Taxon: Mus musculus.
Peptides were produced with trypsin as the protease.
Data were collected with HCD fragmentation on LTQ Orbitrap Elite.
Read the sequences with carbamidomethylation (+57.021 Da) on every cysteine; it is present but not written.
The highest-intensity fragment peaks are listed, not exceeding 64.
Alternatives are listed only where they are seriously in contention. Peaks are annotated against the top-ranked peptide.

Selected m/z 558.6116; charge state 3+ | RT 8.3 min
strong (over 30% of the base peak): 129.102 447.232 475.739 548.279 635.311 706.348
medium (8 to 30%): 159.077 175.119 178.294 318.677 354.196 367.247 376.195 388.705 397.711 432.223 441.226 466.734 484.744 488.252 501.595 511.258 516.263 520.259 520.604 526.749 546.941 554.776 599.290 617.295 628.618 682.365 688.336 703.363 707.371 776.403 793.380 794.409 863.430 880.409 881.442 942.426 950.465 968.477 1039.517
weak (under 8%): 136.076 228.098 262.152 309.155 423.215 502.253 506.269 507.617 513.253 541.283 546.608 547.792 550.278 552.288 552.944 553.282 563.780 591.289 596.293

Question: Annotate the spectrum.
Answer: y1 +R (175.119), y3 +SN (376.195), y4 +A (447.232), y5 +T (548.279), y6 +S (635.311), y7 +A (706.348), y8 +S (793.380), y9 +S (880.409), b3 +PLR (367.247), b6^2 +PGD (318.677), b7^2 +A (354.196), b8 +S (794.409), b8^2 (397.711), b9 +S (881.442), b9^2 (441.226), b10 +S (968.477), b10^2 (484.744), b11 +A (1039.517), b11^2 (520.259), b12^2 +S (563.780), y6-H2O (617.295), y6-H2O^2 (309.155), y7-H2O (688.336), b8-H2O (776.403), b8-H2O^2 (388.705), b9-H2O (863.430), b9-H2O^2 (432.223), b10-H2O (950.465), b10-H2O^2 (475.739), b11-H2O^2 (511.258), b12-H2O^2 (554.776), prec-NH3^3 (552.944), int. AS (159.077), prec-NH3^3 13C (553.282)

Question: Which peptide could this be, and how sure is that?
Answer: PLRPGDASSSASTASNR
Posterior probability: 99%

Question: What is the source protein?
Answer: Cilia- and flagella-associated protein 45 (Cfap45, Q9D9U9), residues 2 to 18 (shared; other genes: 1).

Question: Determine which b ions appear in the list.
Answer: b3, b6, b7, b8, b9, b10, b11 and b12.

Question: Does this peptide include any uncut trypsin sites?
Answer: The peptide contains none.

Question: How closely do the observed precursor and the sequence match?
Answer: Calculated m/z: 558.6116; error: +0.1 ppm.